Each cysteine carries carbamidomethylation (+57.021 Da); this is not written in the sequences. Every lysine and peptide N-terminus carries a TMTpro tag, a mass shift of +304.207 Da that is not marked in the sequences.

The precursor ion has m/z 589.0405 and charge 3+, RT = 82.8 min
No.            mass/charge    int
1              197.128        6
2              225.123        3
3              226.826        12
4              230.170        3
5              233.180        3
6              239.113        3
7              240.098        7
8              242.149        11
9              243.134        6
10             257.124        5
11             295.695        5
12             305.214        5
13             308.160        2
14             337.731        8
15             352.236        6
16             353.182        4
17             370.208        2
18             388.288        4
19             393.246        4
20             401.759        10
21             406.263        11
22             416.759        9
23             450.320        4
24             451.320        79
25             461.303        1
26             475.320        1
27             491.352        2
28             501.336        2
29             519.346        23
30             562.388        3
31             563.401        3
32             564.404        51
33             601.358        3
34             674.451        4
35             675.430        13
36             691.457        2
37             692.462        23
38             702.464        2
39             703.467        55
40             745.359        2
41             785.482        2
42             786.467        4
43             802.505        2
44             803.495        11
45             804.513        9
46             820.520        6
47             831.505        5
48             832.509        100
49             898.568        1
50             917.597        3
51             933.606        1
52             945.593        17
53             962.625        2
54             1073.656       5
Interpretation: TIALELQQLK
How sure: 99%
PTMs: only the fixed ones
Elemental formula: C68[13C]14H143N15[15N]4O22
Monoisotopic mass: 1764.1006 Da
Precursor error: -0.5 ppm
Explained intensity: 80%
Cleavages seen: 8 of 9
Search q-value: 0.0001
Identified fragments:
| m/z | ion |
|---|---|
| 832.509 | b5 |
| 451.320 | y1 |
| 703.467 | b4 |
| 564.404 | y2 |
| 519.346 | b2 |
| 692.462 | y3 |
| 945.593 | b6 |
| 675.430 | y3-NH3 |
| 406.263 | b1 |
| 803.495 | y4-NH3 |
| 242.149 | int LQ |
| 804.513 | a5 |
| 243.134 | int LE |
| 820.520 | y4 |
| 305.214 | intact tag |
| 257.124 | int QQ |
| 1073.656 | b7 |
| 674.451 | y3-H2O |
| 225.123 | int LE-H2O |
| 562.388 | a3 |
| 917.597 | a6 |
| 802.505 | y4-H2O |
| 501.336 | b2-H2O |
| 370.208 | int LQQ |
| 491.352 | a2 |
| 933.606 | y5 |

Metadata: The proteins underwent trypsin digestion. Instrument used: Orbitrap Fusion Lumos.